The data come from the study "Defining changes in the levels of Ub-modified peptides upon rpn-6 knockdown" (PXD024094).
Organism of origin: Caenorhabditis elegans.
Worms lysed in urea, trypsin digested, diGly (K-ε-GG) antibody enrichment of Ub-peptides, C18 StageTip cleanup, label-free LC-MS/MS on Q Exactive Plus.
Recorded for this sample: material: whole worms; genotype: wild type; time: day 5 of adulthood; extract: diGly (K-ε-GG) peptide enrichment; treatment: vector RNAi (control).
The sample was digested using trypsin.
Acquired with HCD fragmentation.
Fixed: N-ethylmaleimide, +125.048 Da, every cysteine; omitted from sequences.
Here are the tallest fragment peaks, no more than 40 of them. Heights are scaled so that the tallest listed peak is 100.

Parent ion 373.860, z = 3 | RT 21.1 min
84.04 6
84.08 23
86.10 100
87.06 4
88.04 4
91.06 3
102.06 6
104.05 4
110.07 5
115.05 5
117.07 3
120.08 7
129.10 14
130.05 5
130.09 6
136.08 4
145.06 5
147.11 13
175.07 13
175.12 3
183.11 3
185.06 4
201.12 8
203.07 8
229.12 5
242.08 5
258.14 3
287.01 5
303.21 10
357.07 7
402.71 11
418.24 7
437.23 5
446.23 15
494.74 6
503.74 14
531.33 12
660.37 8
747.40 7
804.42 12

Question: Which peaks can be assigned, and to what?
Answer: E-H2O immonium = 84.04, K-NH3 immonium = 84.08, L/I immonium = 86.10, D immonium = 88.04, E immonium = 102.06, int SG-CO = 117.07, y1-H2O = 129.10, y1-NH3 = 130.09, int SG = 145.06, y1 = 147.11, int DS-CO = 175.07, int DS-H2O = 185.06, a2 = 201.12, int DS = 203.07, b2 = 229.12, y2 = 303.21, y7²⁺ = 402.71, y3 = 418.24, y8-H2O²⁺ = 437.23, y8²⁺ = 446.23, y9-H2O²⁺ = 494.74, y9²⁺ = 503.74, y4 = 531.33, y5 = 660.37, y6 = 747.40, y7 = 804.42

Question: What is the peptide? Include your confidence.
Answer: IDSGSEIDRK - very high

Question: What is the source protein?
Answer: D-aspartate oxidase 3 (ddo-3, O01739), residues 72 to 81.

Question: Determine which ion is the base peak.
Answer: For m/z 86.10, the assignment is L/I immonium: the immonium ion of leucine or isoleucine.

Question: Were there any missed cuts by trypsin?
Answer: 1, on the C-terminal side of R9.